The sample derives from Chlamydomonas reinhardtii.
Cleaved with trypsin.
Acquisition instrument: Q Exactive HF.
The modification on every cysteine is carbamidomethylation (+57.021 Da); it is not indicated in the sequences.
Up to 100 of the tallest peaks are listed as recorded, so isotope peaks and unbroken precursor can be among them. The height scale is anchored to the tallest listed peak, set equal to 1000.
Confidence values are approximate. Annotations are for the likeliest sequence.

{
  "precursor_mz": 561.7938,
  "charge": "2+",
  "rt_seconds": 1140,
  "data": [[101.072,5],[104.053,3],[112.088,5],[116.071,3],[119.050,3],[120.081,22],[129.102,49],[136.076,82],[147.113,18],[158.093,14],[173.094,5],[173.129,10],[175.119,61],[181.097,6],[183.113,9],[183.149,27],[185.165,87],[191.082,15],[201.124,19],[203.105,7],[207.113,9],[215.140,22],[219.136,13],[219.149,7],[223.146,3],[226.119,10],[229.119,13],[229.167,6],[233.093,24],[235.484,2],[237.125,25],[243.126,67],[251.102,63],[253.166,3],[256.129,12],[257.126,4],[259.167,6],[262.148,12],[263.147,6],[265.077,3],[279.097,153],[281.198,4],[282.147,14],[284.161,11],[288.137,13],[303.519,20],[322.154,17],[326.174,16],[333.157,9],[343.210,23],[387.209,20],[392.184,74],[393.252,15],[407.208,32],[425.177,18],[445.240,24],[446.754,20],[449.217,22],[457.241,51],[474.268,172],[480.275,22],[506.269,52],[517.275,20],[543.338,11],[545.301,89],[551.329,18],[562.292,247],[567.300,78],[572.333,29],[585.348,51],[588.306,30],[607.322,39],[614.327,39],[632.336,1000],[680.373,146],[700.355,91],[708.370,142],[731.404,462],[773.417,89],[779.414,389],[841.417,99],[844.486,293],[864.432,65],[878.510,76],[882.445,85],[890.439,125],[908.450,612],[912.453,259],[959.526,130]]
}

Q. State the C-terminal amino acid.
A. R = arginine.

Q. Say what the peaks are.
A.
mz,ion
112.088,Imm-R-NH3
136.076,Imm-Y
158.093,y1-NH3
175.119,y1
201.124,internal-DL-CO
203.105,internal-TT
229.119,internal-DL
251.102,a2
256.129,internal-SAP
279.097,b2
392.184,b3
457.241,y4-NH3
474.268,y4
545.301,y5
614.327,y6-H2O
632.336,y6
731.404,y7
844.486,y8
959.526,y9

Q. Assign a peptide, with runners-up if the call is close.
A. YDLVSAPTTR [99%]

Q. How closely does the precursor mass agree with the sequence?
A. Compared with the calculated m/z (561.7931), the error amounts to +1.2 ppm.

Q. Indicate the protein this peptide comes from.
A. Uncharacterized protein (CHLRE_03g199759v5, A8JBN8), residues 193 to 202.

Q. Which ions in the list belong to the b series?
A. b2 and b3.

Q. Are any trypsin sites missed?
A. None present.